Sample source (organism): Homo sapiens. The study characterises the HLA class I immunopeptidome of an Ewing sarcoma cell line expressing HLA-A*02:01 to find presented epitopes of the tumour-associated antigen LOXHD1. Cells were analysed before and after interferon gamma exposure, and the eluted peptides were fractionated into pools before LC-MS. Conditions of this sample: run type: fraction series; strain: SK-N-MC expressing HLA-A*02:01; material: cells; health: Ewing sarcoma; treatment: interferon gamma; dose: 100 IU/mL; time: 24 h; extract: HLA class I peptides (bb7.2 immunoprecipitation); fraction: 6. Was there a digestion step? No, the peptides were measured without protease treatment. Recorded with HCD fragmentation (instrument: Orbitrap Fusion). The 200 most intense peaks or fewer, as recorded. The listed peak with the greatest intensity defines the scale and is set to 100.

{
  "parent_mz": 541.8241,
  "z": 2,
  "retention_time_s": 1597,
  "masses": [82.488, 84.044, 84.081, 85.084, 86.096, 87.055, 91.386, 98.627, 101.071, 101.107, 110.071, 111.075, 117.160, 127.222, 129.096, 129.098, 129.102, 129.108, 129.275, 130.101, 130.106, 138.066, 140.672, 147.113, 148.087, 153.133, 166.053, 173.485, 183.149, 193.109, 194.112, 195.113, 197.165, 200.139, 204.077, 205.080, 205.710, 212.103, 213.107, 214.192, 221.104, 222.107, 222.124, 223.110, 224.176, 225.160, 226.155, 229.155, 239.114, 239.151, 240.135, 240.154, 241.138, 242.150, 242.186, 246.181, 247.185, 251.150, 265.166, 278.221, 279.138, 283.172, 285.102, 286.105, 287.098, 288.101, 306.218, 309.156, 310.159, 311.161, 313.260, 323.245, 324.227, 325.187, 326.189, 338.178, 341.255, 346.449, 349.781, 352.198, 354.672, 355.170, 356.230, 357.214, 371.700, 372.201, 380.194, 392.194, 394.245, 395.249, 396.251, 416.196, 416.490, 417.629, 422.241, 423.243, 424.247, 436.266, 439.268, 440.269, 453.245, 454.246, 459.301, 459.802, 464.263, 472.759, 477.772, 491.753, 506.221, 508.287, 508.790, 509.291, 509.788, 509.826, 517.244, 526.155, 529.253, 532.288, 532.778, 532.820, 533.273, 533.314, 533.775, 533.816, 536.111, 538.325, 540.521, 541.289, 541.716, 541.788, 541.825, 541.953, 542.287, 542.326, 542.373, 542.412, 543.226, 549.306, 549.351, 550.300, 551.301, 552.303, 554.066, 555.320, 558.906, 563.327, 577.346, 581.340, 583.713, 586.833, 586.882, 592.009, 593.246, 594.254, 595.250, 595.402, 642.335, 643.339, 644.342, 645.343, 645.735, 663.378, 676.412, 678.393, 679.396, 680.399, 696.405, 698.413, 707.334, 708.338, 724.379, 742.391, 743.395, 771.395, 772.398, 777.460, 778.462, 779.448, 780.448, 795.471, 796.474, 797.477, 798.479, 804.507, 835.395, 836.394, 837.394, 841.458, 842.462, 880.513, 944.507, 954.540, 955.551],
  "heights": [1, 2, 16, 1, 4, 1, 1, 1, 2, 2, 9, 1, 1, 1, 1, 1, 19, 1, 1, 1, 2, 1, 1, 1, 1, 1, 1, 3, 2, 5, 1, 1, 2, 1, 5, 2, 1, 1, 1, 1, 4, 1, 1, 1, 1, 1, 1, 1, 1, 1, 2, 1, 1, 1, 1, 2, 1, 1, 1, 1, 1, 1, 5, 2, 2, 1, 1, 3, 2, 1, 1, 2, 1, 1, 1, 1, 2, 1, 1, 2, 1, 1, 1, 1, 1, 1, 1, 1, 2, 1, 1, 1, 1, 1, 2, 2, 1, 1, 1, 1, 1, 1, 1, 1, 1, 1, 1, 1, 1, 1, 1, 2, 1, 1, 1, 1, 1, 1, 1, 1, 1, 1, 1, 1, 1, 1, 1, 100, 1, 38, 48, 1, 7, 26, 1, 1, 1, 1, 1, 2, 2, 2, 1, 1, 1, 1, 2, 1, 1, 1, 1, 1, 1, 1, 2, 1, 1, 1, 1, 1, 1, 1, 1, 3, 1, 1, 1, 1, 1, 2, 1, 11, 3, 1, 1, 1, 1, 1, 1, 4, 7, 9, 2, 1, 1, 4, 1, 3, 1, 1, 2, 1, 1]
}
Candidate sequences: {"KLVPKTHLM(+15.99)": 0.99}
Modifications: oxidation on M9 | Error: +1.7 ppm | Intensity explained: 34% | Cleavages seen: 7 of 8 | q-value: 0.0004 | From protein: Cyclin-dependent kinases regulatory subunit 1 (CKS1B, P61024) | Residues: 30-38 | Species: Homo sapiens
Identified fragments: 166.053 = y1; 279.138 = y2; 416.196 = y3; 517.244 = y4; 742.391 = y6; 371.700 = y6++; 841.458 = y7; 954.540 = y8; 477.772 = y8++; 242.186 = b2; 341.255 = b3; 804.507 = b7; 459.301 = b8++; 352.198 = y3-CH4SO; 453.245 = y4-CH4SO; 581.340 = y5-CH4SO; 678.393 = y6-CH4SO; 724.379 = y6-H2O; 777.460 = y7-CH4SO; 224.176 = b2-H2O; 225.160 = b2-NH3; 323.245 = b3-H2O; 324.227 = b3-NH3; 394.245 = b7-NH3++; 101.107 = a1; 214.192 = a2; 313.260 = a3; 509.826 = prec-CH4SO++; 532.820 = prec-H2O++; 533.314 = prec-NH3++; 541.825 = prec++; 464.263 = int PKTH; 577.346 = int PKTHL; 84.081 = K-NH3 immonium; 86.096 = L/I immonium; 110.071 = H immonium; 85.084 = K-NH3 immonium isotope; 111.075 = H immonium isotope; 372.201 = y6++ isotope; 459.802 = b8++ isotope; 533.816 = prec-NH3++ isotope; 542.326 = prec++ isotope; 679.396 = y6-CH4SO isotope; 680.399 = y6-CH4SO 2nd isotope; 743.395 = y6 isotope; 778.462 = y7-CH4SO isotope; 842.462 = y7 isotope; 955.551 = y8 isotope